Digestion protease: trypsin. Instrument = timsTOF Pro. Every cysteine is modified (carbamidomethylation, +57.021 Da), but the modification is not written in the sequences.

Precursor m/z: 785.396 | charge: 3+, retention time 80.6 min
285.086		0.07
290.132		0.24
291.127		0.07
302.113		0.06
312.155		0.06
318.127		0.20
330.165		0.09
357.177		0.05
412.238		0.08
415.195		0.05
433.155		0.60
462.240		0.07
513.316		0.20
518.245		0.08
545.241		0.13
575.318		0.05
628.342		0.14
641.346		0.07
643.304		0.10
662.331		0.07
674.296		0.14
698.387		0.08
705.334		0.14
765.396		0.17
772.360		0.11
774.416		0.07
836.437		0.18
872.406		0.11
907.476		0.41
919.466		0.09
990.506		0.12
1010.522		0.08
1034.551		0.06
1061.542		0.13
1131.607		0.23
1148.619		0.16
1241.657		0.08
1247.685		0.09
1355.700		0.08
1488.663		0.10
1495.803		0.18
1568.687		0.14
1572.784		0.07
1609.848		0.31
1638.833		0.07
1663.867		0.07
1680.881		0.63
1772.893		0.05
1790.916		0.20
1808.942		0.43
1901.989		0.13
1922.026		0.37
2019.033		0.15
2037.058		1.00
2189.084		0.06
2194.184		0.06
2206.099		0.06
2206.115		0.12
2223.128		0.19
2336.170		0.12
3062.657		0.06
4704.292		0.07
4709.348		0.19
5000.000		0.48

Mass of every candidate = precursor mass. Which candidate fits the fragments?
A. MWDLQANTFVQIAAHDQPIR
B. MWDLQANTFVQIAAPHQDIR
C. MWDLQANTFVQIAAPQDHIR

A, which is MWDLQANTFVQIAAHDQPIR. b and y ions matched: 17 for A, 15 for B and 15 for C.

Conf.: firm
Fragment annotation: 513.316 y4+ | 628.342 y5+ +D | 765.396 y6+ +H | 836.437 y7+ +A | 907.476 y8+ +A | 1148.619 y10+ +QI | 1247.685 y11+ +V | 1495.803 y13+ +TF | 1609.848 y14+ +N | 1680.881 y15+ +A | 1808.942 y16+ +Q | 1922.026 y17+ +L | 641.346 y17+++ | 2037.058 y18+ +D | 2223.128 y19+ +W | 318.127 b2+ +MW | 433.155 b3+ +D | 674.296 b5+ +LQ | 1663.867 y15-NH3+ | 1790.916 y16-H2O+ | 2019.033 y18-H2O+ | 1010.522 y18-NH3++ | 2206.099 y19-NH3+ | 290.132 a2+ | 302.113 int WD | 357.177 int DLQ | 415.195 int WDL